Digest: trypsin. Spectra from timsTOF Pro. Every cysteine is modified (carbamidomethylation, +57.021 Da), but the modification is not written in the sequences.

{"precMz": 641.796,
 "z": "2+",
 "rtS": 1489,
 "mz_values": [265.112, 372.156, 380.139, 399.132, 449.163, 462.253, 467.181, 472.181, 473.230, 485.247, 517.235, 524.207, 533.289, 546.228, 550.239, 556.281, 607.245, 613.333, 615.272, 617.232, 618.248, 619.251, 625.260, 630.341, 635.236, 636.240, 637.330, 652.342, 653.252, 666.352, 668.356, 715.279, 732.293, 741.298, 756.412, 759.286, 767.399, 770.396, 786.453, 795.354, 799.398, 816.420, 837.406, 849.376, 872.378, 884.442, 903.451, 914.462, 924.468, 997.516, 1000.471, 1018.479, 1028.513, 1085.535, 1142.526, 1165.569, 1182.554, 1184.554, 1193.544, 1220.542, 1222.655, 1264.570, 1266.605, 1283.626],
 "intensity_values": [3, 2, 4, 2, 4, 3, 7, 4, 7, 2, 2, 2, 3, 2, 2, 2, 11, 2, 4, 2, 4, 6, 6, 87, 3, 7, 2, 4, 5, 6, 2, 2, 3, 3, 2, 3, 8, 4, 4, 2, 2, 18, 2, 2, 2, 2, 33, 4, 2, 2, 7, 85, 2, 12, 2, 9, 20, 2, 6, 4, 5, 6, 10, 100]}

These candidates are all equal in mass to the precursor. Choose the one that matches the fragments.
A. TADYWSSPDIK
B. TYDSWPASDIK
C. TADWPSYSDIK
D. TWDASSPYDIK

Answer: B
b and y ions with a match: 0 for A, 8 for B, 1 for C and 0 for D.

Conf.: 99%
Assignments: 380.139: b3, 449.163: b4-H2O, 462.253: y4, 533.289: y5, 625.260: a5, 630.341: y6, 635.236: b5-H2O, 653.252: b5, 732.293: b6-H2O, 799.398: y7-NH3, 816.420: y7, 903.451: y8, 1000.471: y9-H2O, 1018.479: y9